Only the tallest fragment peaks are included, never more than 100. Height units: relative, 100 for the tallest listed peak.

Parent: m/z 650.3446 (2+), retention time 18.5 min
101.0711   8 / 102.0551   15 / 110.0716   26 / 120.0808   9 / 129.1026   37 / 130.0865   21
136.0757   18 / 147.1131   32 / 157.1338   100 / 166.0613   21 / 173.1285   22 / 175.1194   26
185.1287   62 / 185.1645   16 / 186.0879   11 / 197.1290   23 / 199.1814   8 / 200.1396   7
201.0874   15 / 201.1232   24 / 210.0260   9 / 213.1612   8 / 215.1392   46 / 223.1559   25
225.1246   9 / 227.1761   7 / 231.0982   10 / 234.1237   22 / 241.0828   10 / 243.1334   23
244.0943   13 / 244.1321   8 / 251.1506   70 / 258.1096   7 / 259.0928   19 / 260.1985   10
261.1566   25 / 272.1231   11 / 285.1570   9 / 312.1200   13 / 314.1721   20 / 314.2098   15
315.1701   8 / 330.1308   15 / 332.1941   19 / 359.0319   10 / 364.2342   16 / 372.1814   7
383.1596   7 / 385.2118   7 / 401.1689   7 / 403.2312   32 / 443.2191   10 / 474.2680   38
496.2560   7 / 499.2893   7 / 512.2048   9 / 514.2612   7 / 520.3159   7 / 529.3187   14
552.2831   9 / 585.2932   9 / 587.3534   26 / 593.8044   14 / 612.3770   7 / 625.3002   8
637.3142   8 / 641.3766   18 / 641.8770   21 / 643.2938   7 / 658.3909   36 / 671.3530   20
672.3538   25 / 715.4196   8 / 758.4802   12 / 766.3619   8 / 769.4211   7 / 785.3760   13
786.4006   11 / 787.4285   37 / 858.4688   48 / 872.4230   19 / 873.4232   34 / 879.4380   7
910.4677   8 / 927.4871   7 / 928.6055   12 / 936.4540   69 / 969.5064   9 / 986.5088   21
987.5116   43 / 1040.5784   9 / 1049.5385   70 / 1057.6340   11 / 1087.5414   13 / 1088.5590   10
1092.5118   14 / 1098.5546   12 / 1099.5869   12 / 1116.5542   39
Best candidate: IHIGLENYAGGR [confident, 99%]
Monoisotopic mass: 1298.6731 Da; Cleavages seen: 6 of 11; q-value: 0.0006; Species: Vibrio cholerae; Order not shown by the fragments: L5-E6, N7-G11
Ions assigned: 102.0551 is imm(E), 110.0716 is imm(H), 136.0757 is imm(Y), 175.1194 is y1, 186.0879 is int(AGG), 223.1559 is a2, 251.1506 is b2, 332.1941 is b6++, 364.2342 is b3, 585.2932 is y11-NH3++, 593.8044 is y11++, 637.3142 is y6, 879.4380 is y8, 936.4540 is y9, 1049.5385 is y10
Looks chimeric with: ALEEAEALAAANK (2+, m/z 650.84): 147.1131 is y1, 185.1287 is b2, 261.1566 is y2, 314.1721 is b3, 403.2312 is y4, 474.2680 is y5, 587.3534 is y6, 643.2938 is b6, 658.3909 is y7, 787.4285 is y8, 858.4688 is y9, 987.5116 is y10, 1116.5542 is y11

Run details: The sample was sourced from Vibrio cholerae O1 biovar El Tor str. N16961. Sample details: strain: N16961; material: membrane fraction; fraction: gel band 10. Cleaved with trypsin. The measurements were made on Orbitrap Fusion Lumos.